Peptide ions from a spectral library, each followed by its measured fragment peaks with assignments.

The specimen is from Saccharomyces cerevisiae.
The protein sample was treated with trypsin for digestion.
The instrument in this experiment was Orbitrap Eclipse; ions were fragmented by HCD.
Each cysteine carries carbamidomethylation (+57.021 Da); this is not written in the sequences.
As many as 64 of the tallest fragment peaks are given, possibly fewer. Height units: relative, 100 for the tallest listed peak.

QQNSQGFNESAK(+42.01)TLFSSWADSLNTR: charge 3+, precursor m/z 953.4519
159.092[13%] [imm(W)]; 175.119[19%] [y(1)]; 181.560[44%]; 181.570[80%]; 187.144[10%]; 217.134[9%]; 228.135[8%] [internal-LN]; 242.150[8%] [internal-AK(+42.01)];
254.151[19%]; 272.174[8%]; 272.971[8%]; 276.168[10%] [y(2)]; 289.869[9%]; 294.953[100%]; 299.089[8%]; 325.188[23%];
329.183[11%] [internal-SAK(+42.01)]; 351.203[8%]; 354.142[14%] [b(3)-NH3]; 390.211[19%] [y(3)]; 412.221[11%]; 423.163[8%]; 441.172[10%] [b(4)-NH3]; 503.296[16%] [y(4)];
509.993[11%]; 517.922[13%]; 568.248[11%] [b(5)-H2O]; 586.262[11%] [b(5)]; 590.327[62%] [y(5)]; 621.830[12%]; 626.255[11%] [b(6)-NH3]; 681.804[10%];
705.354[43%] [y(6)]; 714.818[9%]; 723.329[12%] [b(13)-NH3 2+]; 732.338[12%]; 756.437[18%]; 773.324[13%] [b(7)-NH3]; 776.390[70%] [y(7)]; 790.352[10%] [b(7)];
827.476[12%]; 941.518[14%]; 962.471[55%] [y(8)]; 981.582[9%]; 1016.416[10%] [b(9)-NH3]; 1049.501[57%] [y(9)]; 1095.619[8%]; 1120.471[8%] [b(10)];
1136.535[77%] [y(10)]; 1173.494[9%] [b(11)-H2O]; 1174.488[10%] [b(11)-NH3]; 1185.638[72%]; 1191.513[16%] [b(11)]; 1208.532[31%]; 1266.599[10%]; 1283.602[89%] [y(11)];
1356.764[9%]; 1374.788[9%]; 1379.677[12%] [y(12)-NH3]; 1396.689[32%] [y(12)]; 1497.741[24%] [y(13)]; 1498.737[25%] [y(13) isotope]; 1640.883[13%]; 1667.847[10%] [y(14)]
Certainty: secure

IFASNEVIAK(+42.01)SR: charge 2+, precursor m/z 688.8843
120.081[23%] [imm(F)]; 124.066[2%]; 159.077[1%] [internal-AS]; 175.120[5%] [y(1)]; 181.566[2%]; 183.113[2%]; 191.119[4%] [internal-FA-CO]; 202.083[2%] [internal-SN];
219.114[6%] [internal-FA]; 233.166[65%] [a(2)]; 244.094[4%] [internal-NE]; 261.161[51%] [b(2)]; 262.152[10%] [y(2)]; 273.120[2%] [internal-ASN]; 288.136[2%] [internal-FAS-H2O]; 306.146[3%] [internal-FAS];
331.126[6%] [internal-SNE]; 332.198[14%] [b(3)]; 343.163[3%] [internal-NEV]; 401.220[2%] [b(4)-H2O]; 402.164[6%] [internal-ASNE]; 413.168[2%]; 415.232[2%] [y(3)-NH3]; 419.231[2%] [b(4)];
430.195[3%] [internal-SNEV]; 432.258[14%] [y(3)]; 456.211[2%]; 470.239[2%]; 484.206[2%]; 486.269[2%] [y(4)-NH3]; 488.252[2%]; 498.236[4%];
501.233[3%]; 503.296[47%] [y(4)]; 516.248[4%] [b(5)-NH3]; 532.206[2%]; 549.233[5%]; 614.317[3%]; 616.380[74%] [y(5)]; 617.294[3%];
623.335[2%] [y(11)-H2O 2+]; 626.364[1%]; 627.280[2%]; 631.275[2%]; 645.291[6%] [b(6)-NH3]; 648.301[2%]; 662.317[4%] [b(6)]; 715.448[59%] [y(6)];
716.367[2%]; 725.433[2%]; 744.360[2%] [b(7)-NH3]; 761.385[3%] [b(7)]; 826.480[4%] [y(7)-H2O]; 844.491[32%] [y(7)]; 941.509[3%] [y(8)-NH3]; 958.534[36%] [y(8)];
1027.556[4%] [y(9)-H2O]; 1028.545[5%] [y(9)-NH3]; 1045.566[69%] [y(9)]; 1098.593[5%] [b(10)-NH3]; 1099.582[8%] [y(10)-NH3]; 1116.602[100%] [y(10)]; 1246.651[1%] [y(11)-NH3]; 1263.673[13%] [y(11)]
Certainty: secure

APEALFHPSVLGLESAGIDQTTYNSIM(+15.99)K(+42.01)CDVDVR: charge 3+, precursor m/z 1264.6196
175.119[20%] [y(1)]; 181.564[46%]; 227.103[7%] [internal-PE]; 237.124[6%]; 244.093[12%] [internal-DQ]; 274.188[100%] [y(2)]; 294.953[17%]; 298.140[14%] [b(3)];
327.131[9%] [internal-DQT-H2O]; 345.142[6%] [internal-DQT]; 369.178[11%] [b(4)]; 389.215[22%] [y(3)]; 482.261[9%] [b(5)]; 488.283[22%] [y(4)]; 603.311[14%] [y(5)]; 610.327[6%] [b(12) 2+];
611.326[7%]; 629.332[8%] [b(6)]; 695.354[7%] [internal-PEALFH]; 738.393[13%] [a(7)]; 763.342[26%] [y(6)]; 766.392[39%] [b(7)]; 838.934[7%] [b(17) 2+]; 933.448[23%] [y(7)];
1016.483[19%] [y(8)-CH4SO]; 1049.542[20%] [b(10)]; 1080.482[20%] [y(8)]; 1129.569[12%] [y(9)-CH4SO]; 1162.627[14%] [b(11)]; 1163.629[18%] [b(11) isotope]; 1193.566[8%] [y(9)]; 1216.596[19%] [y(10)-CH4SO];
1219.645[8%] [b(12)]; 1220.648[14%]; 1280.599[11%] [y(10)]; 1281.604[16%] [y(10) isotope]; 1313.622[6%]; 1330.640[15%] [y(11)-CH4SO]; 1331.647[19%] [y(11)-CH4SO isotope]; 1332.730[13%] [b(13)];
1333.735[15%] [b(13) isotope]; 1394.640[18%] [y(11)]; 1461.779[16%] [b(14)]; 1462.779[20%] [b(14) isotope]; 1493.708[15%] [y(12)-CH4SO]; 1494.712[16%] [y(12)-CH4SO isotope]; 1548.807[8%] [b(15)]; 1557.710[8%] [y(12)];
1559.723[9%]; 1594.755[11%] [y(13)-CH4SO]; 1595.760[22%]; 1619.840[8%] [b(16)]; 1620.850[12%] [b(16) isotope]; 1658.752[7%] [y(13)]; 1659.761[8%] [y(13) isotope]; 1676.865[8%] [b(17)];
1677.874[15%] [b(17) isotope]; 1696.807[8%]; 1760.797[7%]; 1789.953[7%] [b(18)]; 1790.953[14%] [b(18) isotope]; 1904.969[8%] [b(19)]; 1905.978[12%] [b(19) isotope]; 1938.889[7%] [y(16)-CH4SO]
Certainty: secure

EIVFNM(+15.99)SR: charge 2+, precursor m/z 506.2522
102.055[4%] [a(1)]; 110.071[4%]; 120.081[30%] [imm(F)]; 126.092[27%]; 129.066[6%]; 136.076[10%]; 143.118[2%]; 166.087[4%];
170.118[4%]; 175.120[12%] [y(1)]; 181.569[7%]; 185.165[3%]; 197.129[27%]; 215.140[100%] [a(2)]; 219.150[12%] [internal-VF-CO]; 225.124[10%] [b(2)-H2O];
242.151[5%]; 243.135[29%] [b(2)]; 245.125[3%] [y(2)-NH3]; 246.128[4%]; 246.157[3%]; 247.145[4%] [internal-VF]; 256.203[7%]; 262.119[3%] [y(4) 2+];
262.152[9%] [y(2)]; 272.173[3%]; 295.142[3%]; 296.198[3%]; 324.193[7%] [b(3)-H2O]; 327.140[4%] [y(5)-NH3 2+]; 328.130[4%]; 333.189[3%];
334.192[4%]; 335.654[10%] [y(5) 2+]; 342.203[3%] [b(3)]; 345.188[3%] [y(3)-CH4SO]; 351.185[4%]; 378.654[4%]; 385.187[3%] [y(6) 2+]; 409.188[9%] [y(3)];
430.243[4%]; 442.206[2%]; 459.232[26%] [y(4)-CH4SO]; 464.959[5%]; 465.954[5%]; 508.216[3%]; 523.231[54%] [y(4)]; 526.228[2%];
529.311[8%]; 557.305[2%]; 579.276[3%]; 589.276[4%]; 606.301[65%] [y(5)-CH4SO]; 653.274[4%] [y(5)-NH3]; 670.299[85%] [y(5)]; 673.261[2%];
678.349[4%]; 681.269[2%]; 688.348[2%]; 705.369[59%] [y(6)-CH4SO]; 709.362[3%]; 739.386[6%]; 756.299[3%]; 769.367[52%] [y(6)]
Certainty: secure

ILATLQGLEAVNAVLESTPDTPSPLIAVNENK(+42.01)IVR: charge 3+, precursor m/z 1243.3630
175.119[12%] [y(1)]; 181.569[13%]; 183.150[7%] [internal-PL-CO]; 199.181[12%] [a(2)]; 211.145[10%] [internal-PL]; 213.088[17%] [internal-PD]; 227.176[14%] [b(2)]; 243.135[7%] [internal-LE];
268.166[9%]; 274.188[7%] [y(2)]; 285.157[13%] [internal-NK(+42.01)]; 298.214[8%] [b(3)]; 312.156[8%]; 314.136[28%] [internal-TPD]; 324.229[6%] [internal-PLI]; 381.251[12%] [b(4)-H2O];
387.273[8%] [y(3)]; 395.230[14%] [internal-PSPL]; 399.261[12%] [b(4)]; 480.210[8%]; 494.335[11%] [b(5)-H2O]; 498.221[8%] [internal-PDTPS]; 505.799[6%]; 508.315[8%] [internal-PSPLI];
512.346[7%] [b(5)]; 555.334[9%]; 579.351[6%] [internal-PSPLIA]; 612.352[6%]; 640.405[10%] [b(6)]; 647.874[29%]; 655.343[8%]; 671.422[19%] [y(5)];
679.416[6%] [b(7)-H2O]; 697.421[8%] [b(7)]; 704.422[9%] [y(12) 2+]; 766.379[6%]; 796.464[10%] [y(14) 2+]; 800.464[12%] [y(6)]; 810.510[10%] [b(8)]; 897.495[9%];
914.507[48%] [y(7)]; 939.552[14%] [b(9)]; 953.028[9%] [y(17) 2+]; 992.576[6%] [b(10)-H2O]; 996.560[8%]; 997.545[7%]; 1010.590[24%] [b(10)]; 1013.577[39%] [y(8)];
1068.574[9%]; 1084.614[97%] [y(9)]; 1109.657[14%] [b(11)]; 1197.698[32%] [y(10)]; 1294.741[26%] [b(13)]; 1310.781[6%] [y(11)]; 1393.808[6%] [b(14)]; 1407.838[53%] [y(12)];
1494.870[15%] [y(13)]; 1574.901[6%] [y(14)-NH3]; 1591.924[98%] [y(14)]; 1692.971[26%] [y(15)]; 1808.001[7%] [y(16)]; 1887.040[7%] [y(17)-H2O]; 1888.037[13%] [y(17)-NH3]; 1905.050[100%] [y(17)]
Certainty: secure

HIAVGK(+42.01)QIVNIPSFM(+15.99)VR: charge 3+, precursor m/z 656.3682
159.092[7%]; 175.119[10%] [y(1)]; 181.567[17%]; 200.140[6%] [internal-GK(+42.01)-CO]; 214.120[8%] [internal-VN]; 223.156[9%] [a(2)]; 228.135[5%] [internal-GK(+42.01)]; 242.150[5%] [internal-QI];
251.151[9%] [b(2)]; 267.109[5%]; 300.156[5%]; 322.189[4%] [b(3)]; 324.696[26%] [b(6) 2+]; 327.204[5%] [internal-VGK(+42.01)]; 333.209[9%]; 376.692[19%] [y(6) 2+];
388.725[20%] [b(7) 2+]; 421.257[7%] [b(4)]; 422.757[5%]; 425.707[9%]; 431.270[8%]; 445.267[16%] [b(8) 2+]; 470.263[4%]; 494.801[5%] [b(9) 2+];
495.305[21%]; 502.230[4%]; 587.282[5%]; 608.364[5%] [b(11) 2+]; 621.163[5%]; 628.368[4%]; 629.252[4%]; 638.167[4%];
639.240[6%]; 648.383[20%] [b(6)]; 660.850[5%]; 661.351[6%]; 666.321[6%]; 679.417[5%]; 688.378[63%] [y(6)-CH4SO]; 724.338[8%];
731.406[4%]; 752.376[100%] [y(6)]; 764.326[8%]; 776.442[61%] [b(7)]; 801.463[5%] [y(7)-CH4SO]; 823.410[6%]; 850.406[36%]; 865.461[7%] [y(7)];
877.410[13%]; 889.526[29%] [b(8)]; 894.435[4%]; 914.440[6%]; 915.506[23%] [y(8)-CH4SO]; 921.443[14%]; 936.494[4%]; 974.492[5%];
979.504[29%] [y(8)]; 988.593[8%] [b(9)]; 1014.572[8%] [y(9)-CH4SO]; 1078.570[9%] [y(9)]; 1082.510[8%]; 1089.543[4%]; 1102.637[26%] [b(10)]; 1215.724[6%] [b(11)]
Certainty: secure